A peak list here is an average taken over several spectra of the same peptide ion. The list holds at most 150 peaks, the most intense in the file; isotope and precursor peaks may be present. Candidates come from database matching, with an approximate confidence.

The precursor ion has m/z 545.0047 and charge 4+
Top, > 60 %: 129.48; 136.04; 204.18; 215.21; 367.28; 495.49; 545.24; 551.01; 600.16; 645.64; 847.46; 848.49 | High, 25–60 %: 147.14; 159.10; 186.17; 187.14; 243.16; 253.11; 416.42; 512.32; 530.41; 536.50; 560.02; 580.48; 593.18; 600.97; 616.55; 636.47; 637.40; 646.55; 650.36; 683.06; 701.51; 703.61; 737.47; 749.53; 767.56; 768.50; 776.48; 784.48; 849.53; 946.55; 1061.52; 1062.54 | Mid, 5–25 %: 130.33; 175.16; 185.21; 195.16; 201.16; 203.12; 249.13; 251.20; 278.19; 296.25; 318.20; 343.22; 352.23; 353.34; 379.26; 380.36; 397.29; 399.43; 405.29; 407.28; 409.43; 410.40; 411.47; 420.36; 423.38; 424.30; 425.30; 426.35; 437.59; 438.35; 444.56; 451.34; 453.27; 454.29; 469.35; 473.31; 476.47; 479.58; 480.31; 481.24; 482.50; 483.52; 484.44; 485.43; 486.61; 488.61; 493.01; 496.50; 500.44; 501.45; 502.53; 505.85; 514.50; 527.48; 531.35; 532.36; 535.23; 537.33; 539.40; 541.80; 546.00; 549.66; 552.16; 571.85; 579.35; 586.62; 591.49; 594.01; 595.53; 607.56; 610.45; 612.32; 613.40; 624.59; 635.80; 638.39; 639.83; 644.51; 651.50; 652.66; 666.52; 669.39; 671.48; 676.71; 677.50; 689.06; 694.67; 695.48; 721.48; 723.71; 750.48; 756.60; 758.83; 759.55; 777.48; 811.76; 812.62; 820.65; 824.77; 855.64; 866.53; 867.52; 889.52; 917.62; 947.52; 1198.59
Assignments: 136.04: imm Y, 147.14: y_1, 186.17: y_2-H2O, 204.18: y_2, 215.21: a_2, 243.16: b_2, 367.28: y_3, 530.41: y_4, 593.18: y_15+++, 600.16: y_10++, 616.55: b_11++, 701.51: b_13++, 756.60: y_13++, 776.48: y_6, 777.48: y_6 isotope, 820.65: y_14++, 847.46: y_7, 917.62: y_16++, 946.55: y_8, 947.52: y_8 isotope, 1061.52: y_9, 1062.54: y_9 isotope, 1198.59: y_10
First choice: IETGHQDVVHDVAMDYYGK (99%)
Mods: none
Molecular formula: C95H141N25O32S
Theoretical neutral mass: 2175.9895 Da
Intensity explained: 27%
Bond coverage: 14 of 18
Order taken from the database: I1-E2, D7-V9, M14-D15

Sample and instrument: Source organism: Zea mays. The technique used to fragment the peptides was HCD. Fragments were measured at unit resolution, so match them within 0.5 m/z.